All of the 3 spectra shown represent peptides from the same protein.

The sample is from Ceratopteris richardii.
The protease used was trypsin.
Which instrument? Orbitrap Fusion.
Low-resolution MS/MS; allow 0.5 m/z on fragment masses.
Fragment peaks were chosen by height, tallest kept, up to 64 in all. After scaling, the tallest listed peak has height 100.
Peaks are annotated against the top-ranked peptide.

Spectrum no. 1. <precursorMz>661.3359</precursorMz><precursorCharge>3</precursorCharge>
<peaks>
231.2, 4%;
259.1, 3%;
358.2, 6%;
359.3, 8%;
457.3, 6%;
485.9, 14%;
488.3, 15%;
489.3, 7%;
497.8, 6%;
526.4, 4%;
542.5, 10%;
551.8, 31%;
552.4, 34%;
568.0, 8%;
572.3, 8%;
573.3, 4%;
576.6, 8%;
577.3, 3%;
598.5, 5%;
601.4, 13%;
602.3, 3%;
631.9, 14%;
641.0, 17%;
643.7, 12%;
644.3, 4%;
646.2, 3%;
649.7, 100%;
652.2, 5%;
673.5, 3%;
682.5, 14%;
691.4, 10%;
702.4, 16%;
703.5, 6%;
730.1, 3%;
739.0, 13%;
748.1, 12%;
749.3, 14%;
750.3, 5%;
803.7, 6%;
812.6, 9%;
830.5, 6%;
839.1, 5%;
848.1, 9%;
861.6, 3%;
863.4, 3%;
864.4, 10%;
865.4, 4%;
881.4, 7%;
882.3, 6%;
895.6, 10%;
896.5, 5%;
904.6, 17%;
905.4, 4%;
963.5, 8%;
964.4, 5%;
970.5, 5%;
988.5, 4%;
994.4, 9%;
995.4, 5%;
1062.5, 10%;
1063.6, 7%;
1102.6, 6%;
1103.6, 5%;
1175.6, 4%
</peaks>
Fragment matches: 359.3 = y3, 488.3 = y4, 601.4 = y5, 702.4 = y6, 830.5 = y7, 988.5 = y9, 551.8 = y10^2, 730.1 = y13^2, 881.4 = b9, 994.4 = b10, 497.8 = b10^2, 526.4 = b11^2, 641.0 = b13^2, 691.4 = b14^2, 748.1 = b15^2, 812.6 = b16^2, 848.1 = b17^2, 904.6 = b18^2, 970.5 = y9-H2O, 485.9 = y9-H2O^2, 542.5 = y10-H2O^2, 863.4 = b9-H2O, 864.4 = b9-NH3, 631.9 = b13-H2O^2, 682.5 = b14-H2O^2, 739.0 = b15-H2O^2, 895.6 = b18-H2O^2, 602.3 = y5 isotope, 703.5 = y6 isotope, 865.4 = b9-NH3 isotope, 995.4 = b10 isotope
Peptide matches: {"GNAGSHDLELGTQTLEALR": "almost certain, 99%"}

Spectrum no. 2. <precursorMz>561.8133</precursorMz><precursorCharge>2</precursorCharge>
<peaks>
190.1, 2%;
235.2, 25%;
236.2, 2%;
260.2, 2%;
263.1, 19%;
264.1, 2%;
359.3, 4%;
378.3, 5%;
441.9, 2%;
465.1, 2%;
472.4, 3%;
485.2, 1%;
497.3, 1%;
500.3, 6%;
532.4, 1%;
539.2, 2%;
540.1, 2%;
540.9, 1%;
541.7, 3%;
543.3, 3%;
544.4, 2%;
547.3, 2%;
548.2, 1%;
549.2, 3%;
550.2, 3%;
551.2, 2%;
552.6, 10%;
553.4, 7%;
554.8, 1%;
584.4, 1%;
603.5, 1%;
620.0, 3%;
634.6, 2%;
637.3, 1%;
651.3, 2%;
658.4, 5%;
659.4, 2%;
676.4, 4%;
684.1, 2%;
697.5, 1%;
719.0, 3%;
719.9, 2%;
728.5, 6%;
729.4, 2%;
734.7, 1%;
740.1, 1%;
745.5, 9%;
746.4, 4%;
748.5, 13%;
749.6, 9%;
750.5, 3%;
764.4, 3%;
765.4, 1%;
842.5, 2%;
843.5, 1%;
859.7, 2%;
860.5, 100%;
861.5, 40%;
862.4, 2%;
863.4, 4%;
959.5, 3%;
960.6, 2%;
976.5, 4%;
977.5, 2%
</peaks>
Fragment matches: 359.3 = y3, 472.4 = y4, 658.4 = y5, 745.5 = y6, 860.5 = y7, 263.1 = b2, 378.3 = b3, 465.1 = b4, 764.4 = b6, 863.4 = b7, 976.5 = b8, 728.5 = y6-NH3, 842.5 = y7-H2O, 235.2 = a2, 552.6 = prec-H2O^2, 659.4 = y5 isotope, 729.4 = y6-NH3 isotope, 765.4 = b6 isotope, 861.5 = y7 isotope, 977.5 = b8 isotope
Peptide matches: {"YVDSWIVIK": "almost certain, 99%"}

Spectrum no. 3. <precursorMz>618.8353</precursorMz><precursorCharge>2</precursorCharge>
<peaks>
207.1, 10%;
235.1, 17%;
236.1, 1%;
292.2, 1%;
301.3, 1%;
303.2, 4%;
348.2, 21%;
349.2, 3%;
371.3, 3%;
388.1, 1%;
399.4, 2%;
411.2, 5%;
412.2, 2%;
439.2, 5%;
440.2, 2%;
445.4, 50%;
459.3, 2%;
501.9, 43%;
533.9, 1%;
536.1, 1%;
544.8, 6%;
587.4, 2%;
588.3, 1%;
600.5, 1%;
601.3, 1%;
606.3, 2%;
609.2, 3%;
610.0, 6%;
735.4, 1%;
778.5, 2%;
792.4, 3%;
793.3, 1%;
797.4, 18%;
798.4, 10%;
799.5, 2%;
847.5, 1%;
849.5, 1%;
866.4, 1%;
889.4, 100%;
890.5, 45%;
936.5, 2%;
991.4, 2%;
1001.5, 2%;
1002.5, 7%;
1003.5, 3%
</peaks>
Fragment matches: 792.4 = y8, 889.4 = y9, 1002.5 = y10, 501.9 = y10^2, 235.1 = b2, 348.2 = b3, 936.5 = b9, 371.3 = y4-NH3, 207.1 = a2, 587.4 = a6, 445.4 = y9^2 or b4, 610.0 = prec-H2O^2, 793.3 = y8 isotope, 890.5 = y9 isotope, 1003.5 = y10 isotope
Peptide matches: {"AYLPGLYASGPK": "almost certain, 99%"}

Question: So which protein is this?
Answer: Phosphoribulokinase/uridine kinase domain-containing protein (KP509_07G068000, A0A8T2UFX7).

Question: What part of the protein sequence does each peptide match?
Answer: GNAGSHDLELGTQTLEALR (236-254), YVDSWIVIK (336-344), AYLPGLYASGPK (388-399).

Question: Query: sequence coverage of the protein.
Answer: 40 of 419 residues (10%).